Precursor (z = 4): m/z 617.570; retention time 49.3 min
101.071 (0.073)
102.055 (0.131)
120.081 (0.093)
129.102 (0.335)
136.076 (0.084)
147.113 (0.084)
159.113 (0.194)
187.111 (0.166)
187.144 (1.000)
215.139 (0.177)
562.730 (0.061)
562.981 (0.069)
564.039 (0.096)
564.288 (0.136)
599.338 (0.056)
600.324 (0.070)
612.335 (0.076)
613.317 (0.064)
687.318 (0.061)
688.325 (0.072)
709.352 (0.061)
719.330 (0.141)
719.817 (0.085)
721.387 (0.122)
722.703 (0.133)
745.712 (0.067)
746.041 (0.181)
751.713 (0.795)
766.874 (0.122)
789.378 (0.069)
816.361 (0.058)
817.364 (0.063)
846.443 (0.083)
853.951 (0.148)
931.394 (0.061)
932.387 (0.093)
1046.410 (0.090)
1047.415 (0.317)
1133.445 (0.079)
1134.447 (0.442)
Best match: TISSEDKPFNLRSRDPIYSNK (90%)
PTMs: none | Calculated mass: 2466.2503 Da | Intensity explained: 55% | Measured neutral mass: 2466.251 Da
Fragment matches:
102.055  imm E
120.081  imm F
129.102  y_1-H2O
136.076  imm Y
147.113  y_1
187.144  a_2
215.139  b_2
564.039  y_19++++
564.288  y_19++++ iso1
612.335  y_15+++
613.317  parent-NH3++++
721.387  y_6
722.703  y_18+++
751.713  y_19+++
853.951  y_14++

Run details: Experimental condition: material: tempeh; extract: SDS lysate, S-Trap tryptic peptides. Protease for the digest: trypsin. Mass spectrometer: Orbitrap Exploris 480. Fragmentation method: HCD.